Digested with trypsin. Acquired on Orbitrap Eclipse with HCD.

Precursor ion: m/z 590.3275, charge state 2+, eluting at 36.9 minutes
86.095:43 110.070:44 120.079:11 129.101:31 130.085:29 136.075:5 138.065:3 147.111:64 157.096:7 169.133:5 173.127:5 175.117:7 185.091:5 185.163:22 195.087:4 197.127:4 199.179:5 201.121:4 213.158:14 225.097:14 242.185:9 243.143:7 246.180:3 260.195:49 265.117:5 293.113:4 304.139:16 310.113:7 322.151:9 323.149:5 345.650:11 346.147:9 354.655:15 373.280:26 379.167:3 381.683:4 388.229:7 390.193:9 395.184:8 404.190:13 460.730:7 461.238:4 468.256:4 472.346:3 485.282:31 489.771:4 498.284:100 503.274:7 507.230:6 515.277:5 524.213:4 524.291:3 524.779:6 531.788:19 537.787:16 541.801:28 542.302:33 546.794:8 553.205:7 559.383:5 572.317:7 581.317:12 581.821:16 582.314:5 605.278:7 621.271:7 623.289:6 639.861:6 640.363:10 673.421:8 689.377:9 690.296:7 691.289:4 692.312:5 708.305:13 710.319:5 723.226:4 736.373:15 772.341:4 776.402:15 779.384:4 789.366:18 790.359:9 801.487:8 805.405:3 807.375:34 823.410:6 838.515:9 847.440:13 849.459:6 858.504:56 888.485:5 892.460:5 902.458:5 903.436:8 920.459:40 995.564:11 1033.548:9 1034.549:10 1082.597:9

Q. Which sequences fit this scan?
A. PSHGQNSVLLK
Probability: 99%
Other possibilities: n/a

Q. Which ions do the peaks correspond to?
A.
y(9)++	498.284
y(1)+	147.111
y(8)+	858.504
y(2)+	260.195
immonium H	110.070
immonium L/I	86.095
b(9)+	920.459
b(8)+	807.375
y(10)++ isotope	542.302
y(1)-H2O+	129.101
y(1)-NH3+	130.085
y(10)++	541.801
y(3)+	373.280
internal VL-CO	185.163
b(8)-H2O+	789.366
precursor-NH3++	581.821
b(3)-H2O+	304.139
b(7)++	354.655
internal VL	213.158
internal SH	225.097
b(7)+	708.305
b(8)++	404.190
precursor-H2O++	581.317
b(7)-H2O++	345.650
y(9)+	995.564
b(10)+ isotope	1034.549
b(10)+	1033.548
y(10)+	1082.597
y(2)-H2O+	242.185
b(7)-NH3++	346.147
b(8)-NH3+	790.359
b(3)+	322.151
y(7)+	801.487
b(8)-H2O++	395.184
y(6)+	673.421
b(9)-NH3+	903.436
b(9)++	460.730
b(6)+	621.271
a(2)+	157.096
b(7)-H2O+	690.296
b(5)+	507.230
a(9)+	892.460
y(5)+	559.383
b(9)-H2O+	902.458
b(2)+	185.091
internal HG	195.087
b(7)-NH3+	691.289
y(9)-NH3++	489.771
y(4)+	472.346
b(4)+	379.167

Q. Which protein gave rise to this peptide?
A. GYF domain-containing protein (At1g24300, F4I983), residues 1366 to 1376 (not unique: other genes encoding it, 9).

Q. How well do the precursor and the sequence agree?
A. -0.3 ppm, based on a calculated m/z of 590.3277.

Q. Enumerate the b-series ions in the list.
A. b2, b3, b4, b5, b6, b7, b8, b9 and b10.

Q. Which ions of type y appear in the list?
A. y1, y2, y3, y4, y5, y6, y7, y8, y9 and y10.